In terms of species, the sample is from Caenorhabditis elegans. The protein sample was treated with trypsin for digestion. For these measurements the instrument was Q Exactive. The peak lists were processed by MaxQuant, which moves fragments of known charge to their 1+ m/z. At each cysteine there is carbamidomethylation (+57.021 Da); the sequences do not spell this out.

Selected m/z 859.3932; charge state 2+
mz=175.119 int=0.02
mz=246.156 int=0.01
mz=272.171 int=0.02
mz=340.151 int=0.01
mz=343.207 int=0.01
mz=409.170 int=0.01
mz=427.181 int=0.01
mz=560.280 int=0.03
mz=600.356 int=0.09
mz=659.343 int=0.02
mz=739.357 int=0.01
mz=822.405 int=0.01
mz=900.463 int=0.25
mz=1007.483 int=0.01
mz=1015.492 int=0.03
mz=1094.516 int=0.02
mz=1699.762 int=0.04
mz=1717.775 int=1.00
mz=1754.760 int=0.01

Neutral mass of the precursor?
The expression (m/z − 1.00728) × 2 evaluates to 1716.772 Da.

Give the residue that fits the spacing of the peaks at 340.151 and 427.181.
gap=87.030; residue=serine (S); residue mass=87.032

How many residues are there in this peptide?
Length: 15 residues.

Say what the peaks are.
m/z 1717.775: parent
m/z 900.463: y8
m/z 600.356: y5
m/z 1015.492: y9
m/z 175.119: y1
m/z 272.171: y2
m/z 409.170: b4-H2O
m/z 340.151: b3
m/z 739.357: y13^2
m/z 427.181: b4
m/z 343.207: y3

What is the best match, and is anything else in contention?
(pyro)-QEVSFEDGQDTRAPR (very strong, 99%)

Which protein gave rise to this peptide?
Hyaluronan/mRNA-binding protein domain-containing protein (vig-1, H2KYR1), residues 140 to 154.